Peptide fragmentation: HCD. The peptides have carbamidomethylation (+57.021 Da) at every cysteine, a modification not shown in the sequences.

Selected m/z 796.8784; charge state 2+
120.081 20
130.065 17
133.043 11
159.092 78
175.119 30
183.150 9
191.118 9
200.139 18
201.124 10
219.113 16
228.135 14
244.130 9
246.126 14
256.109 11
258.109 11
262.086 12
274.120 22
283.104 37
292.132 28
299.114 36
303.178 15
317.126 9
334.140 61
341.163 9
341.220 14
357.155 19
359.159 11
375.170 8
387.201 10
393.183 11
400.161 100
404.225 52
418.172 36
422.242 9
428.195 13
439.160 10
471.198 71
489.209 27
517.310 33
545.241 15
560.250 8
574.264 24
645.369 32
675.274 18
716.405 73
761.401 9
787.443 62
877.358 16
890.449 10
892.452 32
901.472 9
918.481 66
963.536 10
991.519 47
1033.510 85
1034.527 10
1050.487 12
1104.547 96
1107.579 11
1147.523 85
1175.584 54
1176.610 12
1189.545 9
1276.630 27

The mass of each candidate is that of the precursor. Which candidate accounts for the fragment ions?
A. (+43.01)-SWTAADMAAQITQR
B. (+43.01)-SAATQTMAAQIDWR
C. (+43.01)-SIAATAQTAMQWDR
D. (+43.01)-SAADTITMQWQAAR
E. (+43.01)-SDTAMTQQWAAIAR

Best fit: A
Match counts for b and y ions: 18 for A, 1 for B, 2 for C, 2 for D and 2 for E.

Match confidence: almost certain, 99%
Ions assigned: 400.161 = b3-H2O; 1104.547 = y10; 1033.510 = y9; 159.092 = imm W; 716.405 = y6; 471.198 = b4-H2O; 918.481 = y8; 787.443 = y7; 1175.584 = y11; 404.225 = y3; 418.172 = b3; 299.114 = b2-H2O; 517.310 = y4; 645.369 = y5; 175.119 = y1; 1276.630 = y12; 489.209 = b4; 274.120 = int(MAA); 675.274 = b6; 877.358 = b8; 303.178 = y2; 359.159 = int(TAAD); 258.109 = int(AAD); 387.201 = y3-NH3; 244.130 = int(TAA); 317.126 = b2; 560.250 = b5